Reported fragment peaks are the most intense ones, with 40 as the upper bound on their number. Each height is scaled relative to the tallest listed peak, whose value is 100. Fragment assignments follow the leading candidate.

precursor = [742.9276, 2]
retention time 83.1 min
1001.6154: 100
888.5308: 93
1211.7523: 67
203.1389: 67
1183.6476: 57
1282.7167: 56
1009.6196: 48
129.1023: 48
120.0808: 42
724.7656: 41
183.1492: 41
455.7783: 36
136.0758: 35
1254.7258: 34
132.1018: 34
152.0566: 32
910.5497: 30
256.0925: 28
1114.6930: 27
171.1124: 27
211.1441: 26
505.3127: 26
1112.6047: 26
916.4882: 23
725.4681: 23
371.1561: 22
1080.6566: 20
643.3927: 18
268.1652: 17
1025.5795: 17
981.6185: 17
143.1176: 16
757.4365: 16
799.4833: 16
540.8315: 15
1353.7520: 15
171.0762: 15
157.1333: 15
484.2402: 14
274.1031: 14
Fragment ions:
132.10 y1
203.14 y2
725.47 y7
888.53 y8
1001.62 y9
1114.69 y10
1211.75 y11
274.10 b3
371.16 b4
484.24 b5
916.49 b8
1112.60 b10
1183.65 b11
1282.72 b12
1353.75 b13
256.09 b3-H2O
1254.73 a12
143.12 int. VA-CO
171.11 int. VA
183.15 int. PI-CO
211.14 int. PI
268.17 int. PVA
643.39 int. PILYR
136.08 immonium Y
Potential peptides:
  ASDPILYRPVAVAL (99%)
Mods: none; Formula: C69H113N17O19; Calculated mass: 1483.8399 Da; Error: +0.5 ppm; Matched intensity: 67%; Organism: Homo sapiens; Order not shown by the fragments: A1-D3, P9-V10

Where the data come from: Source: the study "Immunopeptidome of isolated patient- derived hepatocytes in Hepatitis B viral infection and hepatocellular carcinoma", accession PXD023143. This sample is of Homo sapiens origin. Sample conditions: extract: HLA-I bound peptides (immunoprecipitation). The peptides were measured without protease digestion. Run on Orbitrap Fusion Lumos, fragmented with HCD.